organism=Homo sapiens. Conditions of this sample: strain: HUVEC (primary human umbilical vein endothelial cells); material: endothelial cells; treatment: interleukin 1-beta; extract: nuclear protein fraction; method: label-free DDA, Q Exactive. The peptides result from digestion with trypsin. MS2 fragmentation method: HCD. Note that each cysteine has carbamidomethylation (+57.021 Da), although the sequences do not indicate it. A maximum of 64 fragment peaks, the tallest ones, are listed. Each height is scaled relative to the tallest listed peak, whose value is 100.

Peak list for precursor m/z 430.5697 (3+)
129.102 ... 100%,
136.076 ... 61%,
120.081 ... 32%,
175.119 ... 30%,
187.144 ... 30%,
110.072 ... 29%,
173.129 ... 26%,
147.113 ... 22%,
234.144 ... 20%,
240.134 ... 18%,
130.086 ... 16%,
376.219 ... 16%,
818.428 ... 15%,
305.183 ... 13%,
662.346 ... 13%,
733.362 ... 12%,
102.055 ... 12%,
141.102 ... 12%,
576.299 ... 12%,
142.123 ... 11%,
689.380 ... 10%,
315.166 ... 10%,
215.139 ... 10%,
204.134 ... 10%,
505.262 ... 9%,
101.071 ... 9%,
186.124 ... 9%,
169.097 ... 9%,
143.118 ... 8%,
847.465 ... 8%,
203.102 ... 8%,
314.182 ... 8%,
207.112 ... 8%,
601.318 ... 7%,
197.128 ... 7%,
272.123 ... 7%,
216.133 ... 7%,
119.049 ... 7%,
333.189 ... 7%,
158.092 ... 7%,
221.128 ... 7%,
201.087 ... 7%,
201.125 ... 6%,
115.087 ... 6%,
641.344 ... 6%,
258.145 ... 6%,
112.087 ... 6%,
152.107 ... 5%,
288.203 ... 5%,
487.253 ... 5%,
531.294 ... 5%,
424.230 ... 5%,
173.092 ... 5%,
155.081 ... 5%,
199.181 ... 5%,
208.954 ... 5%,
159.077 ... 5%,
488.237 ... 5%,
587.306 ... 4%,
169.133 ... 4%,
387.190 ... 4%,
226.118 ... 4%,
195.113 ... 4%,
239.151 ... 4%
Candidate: LTEKELAEAASK - 99%
PTMs: none
Monoisotopic mass: 1288.6874 Da
Precursor mass error: -0.1 ppm
Share of listed intensity explained: 42%
Bond coverage: 9 of 11
Protein's organism: Homo sapiens
Order taken from the database: L1-T2, E3-K4
Ion assignments: 102.055 [E immonium]; 129.102 [y1-H2O]; 130.086 [y1-NH3]; 147.113 [y1]; 187.144 [a2]; 197.128 [b2-H2O]; 215.139 [b2]; 216.133 [y2-H2O]; 234.144 [y2]; 272.123 [int. AEA]; 305.183 [y3]; 376.219 [y4]; 387.190 [int. EKE]; 487.253 [y5-H2O]; 488.237 [y5-NH3]; 505.262 [y5]; 576.299 [y6]; 601.318 [b5]; 689.380 [y7]; 818.428 [y8]